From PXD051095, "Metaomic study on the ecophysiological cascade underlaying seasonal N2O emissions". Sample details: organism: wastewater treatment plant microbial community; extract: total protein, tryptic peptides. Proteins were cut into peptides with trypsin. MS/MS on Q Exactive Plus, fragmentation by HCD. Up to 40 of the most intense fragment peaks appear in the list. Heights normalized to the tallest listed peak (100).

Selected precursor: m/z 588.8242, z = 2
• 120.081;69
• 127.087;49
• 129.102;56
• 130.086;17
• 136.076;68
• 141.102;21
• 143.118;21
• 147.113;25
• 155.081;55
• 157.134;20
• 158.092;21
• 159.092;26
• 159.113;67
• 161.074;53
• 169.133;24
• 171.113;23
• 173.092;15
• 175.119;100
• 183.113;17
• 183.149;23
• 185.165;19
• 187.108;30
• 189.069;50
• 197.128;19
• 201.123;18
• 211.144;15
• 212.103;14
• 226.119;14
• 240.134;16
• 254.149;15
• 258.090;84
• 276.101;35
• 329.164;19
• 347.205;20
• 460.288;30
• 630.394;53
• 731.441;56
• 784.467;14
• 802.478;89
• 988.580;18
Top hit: GMSVATGILTAR (high, 99%)
Elemental formula: C49H89N15O16S
Calculated monoisotopic mass: 1175.6332 Da
Error: +0.5 ppm
Intensity explained: 60%
Cleavages seen: 8 of 11
Peak assignments:
• 120.081;69 ?
• 127.087;49 ?
• 129.102;56 ?
• 130.086;17 ?
• 136.076;68 ?
• 141.102;21 ?
• 143.118;21 int. VA-CO
• 147.113;25 ?
• 155.081;55 int. AT-H2O
• 157.134;20 ?
• 158.092;21 y(1)-NH3
• 159.092;26 ?
• 159.113;67 int. SV-CO
• 161.074;53 a(2)
• 169.133;24 ?
• 171.113;23 int. VA
• 173.092;15 int. AT
• 175.119;100 y(1)
• 183.113;17 ?
• 183.149;23 ?
• 185.165;19 ?
• 187.108;30 int. SV
• 189.069;50 b(2)
• 197.128;19 ?
• 201.123;18 ?
• 211.144;15 ?
• 212.103;14 ?
• 226.119;14 ?
• 240.134;16 ?
• 254.149;15 ?
• 258.090;84 b(3)-H2O
• 276.101;35 b(3)
• 329.164;19 ?
• 347.205;20 y(3)
• 460.288;30 y(4)
• 630.394;53 y(6)
• 731.441;56 y(7)
• 784.467;14 y(8)-H2O
• 802.478;89 y(8)
• 988.580;18 y(10)